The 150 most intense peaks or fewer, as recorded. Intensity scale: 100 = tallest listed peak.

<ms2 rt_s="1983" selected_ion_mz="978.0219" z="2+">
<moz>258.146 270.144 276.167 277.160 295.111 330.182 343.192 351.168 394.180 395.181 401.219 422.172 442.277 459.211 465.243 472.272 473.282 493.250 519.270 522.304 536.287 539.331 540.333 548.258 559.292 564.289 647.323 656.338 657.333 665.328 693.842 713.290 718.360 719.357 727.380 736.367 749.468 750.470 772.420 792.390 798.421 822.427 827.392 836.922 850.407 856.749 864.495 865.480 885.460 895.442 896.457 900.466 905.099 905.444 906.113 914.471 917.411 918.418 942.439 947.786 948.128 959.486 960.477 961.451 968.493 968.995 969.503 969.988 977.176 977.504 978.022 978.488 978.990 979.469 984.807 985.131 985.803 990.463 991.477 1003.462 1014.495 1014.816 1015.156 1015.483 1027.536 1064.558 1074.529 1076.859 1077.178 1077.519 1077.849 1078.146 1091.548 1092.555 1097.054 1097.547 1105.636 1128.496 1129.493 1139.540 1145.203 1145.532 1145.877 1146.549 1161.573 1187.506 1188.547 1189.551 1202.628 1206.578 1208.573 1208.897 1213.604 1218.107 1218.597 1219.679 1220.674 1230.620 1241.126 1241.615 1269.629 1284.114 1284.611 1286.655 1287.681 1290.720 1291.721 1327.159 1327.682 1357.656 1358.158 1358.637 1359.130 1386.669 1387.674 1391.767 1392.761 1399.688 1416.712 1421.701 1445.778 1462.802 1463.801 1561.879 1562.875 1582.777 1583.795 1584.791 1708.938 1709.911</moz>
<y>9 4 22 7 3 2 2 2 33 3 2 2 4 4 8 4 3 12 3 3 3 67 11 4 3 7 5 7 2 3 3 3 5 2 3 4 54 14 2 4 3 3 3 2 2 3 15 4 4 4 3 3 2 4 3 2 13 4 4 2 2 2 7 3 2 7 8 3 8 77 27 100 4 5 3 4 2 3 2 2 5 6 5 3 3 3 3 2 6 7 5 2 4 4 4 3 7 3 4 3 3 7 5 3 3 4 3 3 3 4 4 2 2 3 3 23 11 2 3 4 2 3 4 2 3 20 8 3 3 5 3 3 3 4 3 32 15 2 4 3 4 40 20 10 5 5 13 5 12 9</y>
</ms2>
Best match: VM(ox)FVATANQLDPIPGPLR
Posterior probability: 99%
Modified residues: oxidation on M2
Molecular formula: C88H143N23O25S
Precursor mass error: -2.7 ppm
Backbone bonds with an ion: 11 of 17
Observed mass: 1954.029 Da
Residues whose order the peaks leave open: V1-M2, Q9-L10, P12-I13, G15-R18
Peak assignments:
442.277  y4
539.331  y5
749.468  y7
864.495  y8
1105.636  y10
1219.679  y11
1290.720  y12
1391.767  y13
1462.802  y14
1561.879  y15
1708.938  y16
394.180  b3
493.250  b4
564.289  b5
665.328  b6
736.367  b7
850.407  b8
1091.548  b10
1206.578  b11
1416.712  b13
522.304  y5-NH3
1445.778  y14-NH3
330.182  b3-CH4SO
647.323  b6-H2O
718.360  b7-H2O
914.471  b9-CH4SO
961.451  b9-NH3
1074.529  b10-NH3
1399.688  b13-NH3
536.287  a5
978.022  prec^2
295.111  int. M(ox)F
395.181  b3 13C
540.333  y5 13C
719.357  b7-H2O 13C
750.470  y7 13C
1092.555  b10 13C
1220.674  y11 13C
1291.721  y12 13C
1392.761  y13 13C
1463.801  y14 13C
1562.875  y15 13C

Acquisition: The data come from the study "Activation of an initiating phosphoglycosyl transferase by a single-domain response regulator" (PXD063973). The sample comes from Myxococcus xanthus DK 1622. Cells grown exponentially in 1% CTT broth; whole-cell SLS lysis, trypsin digest and DIA, or biotin labelling, streptavidin pull-down and on-bead digest with DDA; nanoLC C18, Orbitrap Exploris 480, HCD. Recorded for this sample: strain: DK1622 background; material: cells. Digest: trypsin. Instrument: Orbitrap Exploris 480; fragmentation: HCD.